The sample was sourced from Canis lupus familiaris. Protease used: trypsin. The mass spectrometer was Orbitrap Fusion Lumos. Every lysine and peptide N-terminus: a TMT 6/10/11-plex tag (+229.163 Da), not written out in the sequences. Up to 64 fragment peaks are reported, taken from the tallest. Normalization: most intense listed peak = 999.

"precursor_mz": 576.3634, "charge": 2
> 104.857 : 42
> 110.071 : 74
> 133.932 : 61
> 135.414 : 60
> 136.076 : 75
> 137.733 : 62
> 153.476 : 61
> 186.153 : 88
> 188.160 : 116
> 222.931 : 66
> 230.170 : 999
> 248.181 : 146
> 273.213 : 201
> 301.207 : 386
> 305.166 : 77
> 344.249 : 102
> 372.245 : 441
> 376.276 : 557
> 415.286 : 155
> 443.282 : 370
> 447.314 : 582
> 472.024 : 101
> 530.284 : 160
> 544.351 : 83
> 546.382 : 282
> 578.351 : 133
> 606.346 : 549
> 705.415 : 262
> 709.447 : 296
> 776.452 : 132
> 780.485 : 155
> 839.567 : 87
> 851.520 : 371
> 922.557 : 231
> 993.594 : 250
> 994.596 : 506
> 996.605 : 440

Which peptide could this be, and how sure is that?
AAAYVAK
P(correct): 0.99

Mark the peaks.
136.076  Y immonium
230.170  cleaved tag
273.213  a1
301.207  b1
344.249  a2
372.245  b2
376.276  y1
415.286  a3
443.282  b3
447.314  y2
546.382  y3
578.351  a4
606.346  b4
705.415  b5
709.447  y4
776.452  b6
780.485  y5
851.520  y6

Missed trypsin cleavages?
Zero.

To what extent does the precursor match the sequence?
The mass error is +0.6 ppm, as the calculated m/z is 576.3631.

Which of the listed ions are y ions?
y1, y2, y3, y4, y5 and y6.